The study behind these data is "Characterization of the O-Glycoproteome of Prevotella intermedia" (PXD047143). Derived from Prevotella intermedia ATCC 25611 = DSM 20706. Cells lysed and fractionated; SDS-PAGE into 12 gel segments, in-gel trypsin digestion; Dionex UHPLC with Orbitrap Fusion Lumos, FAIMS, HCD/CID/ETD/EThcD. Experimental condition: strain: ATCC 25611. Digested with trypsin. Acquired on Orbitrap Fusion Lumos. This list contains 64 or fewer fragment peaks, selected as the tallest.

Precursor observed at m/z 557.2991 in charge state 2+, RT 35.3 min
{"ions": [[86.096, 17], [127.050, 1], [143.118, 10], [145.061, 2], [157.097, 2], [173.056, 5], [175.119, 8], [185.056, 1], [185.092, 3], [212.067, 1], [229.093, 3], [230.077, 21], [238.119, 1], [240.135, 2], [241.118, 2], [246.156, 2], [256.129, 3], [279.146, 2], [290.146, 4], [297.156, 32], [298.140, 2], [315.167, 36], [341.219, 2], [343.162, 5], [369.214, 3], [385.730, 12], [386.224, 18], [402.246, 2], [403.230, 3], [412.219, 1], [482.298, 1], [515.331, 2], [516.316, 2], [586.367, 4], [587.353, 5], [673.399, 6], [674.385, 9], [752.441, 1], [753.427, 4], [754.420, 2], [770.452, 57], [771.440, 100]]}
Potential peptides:
* GDGIPSAIIN(+0.98)R: 99%
Modifications: deamidation on N10
Error: +1.0 ppm
Intensity explained: 64%
Cleavages seen: 9 of 10
Measured neutral mass: 1112.584 Da
What each peak is:
86.10 → immonium L/I
145.06 → a2
157.10 → int PS-CO
173.06 → b2
175.12 → y1
185.09 → int PS
212.07 → b3-H2O
230.08 → b3
238.12 → int PSA-H2O
256.13 → int PSA
290.15 → y2
315.17 → a4
343.16 → b4
369.21 → int IPSA
386.22 → y7 2+
403.23 → y3
482.30 → int PSAII
516.32 → y4
587.35 → y5
674.39 → y6
753.43 → y7-H2O
771.44 → y7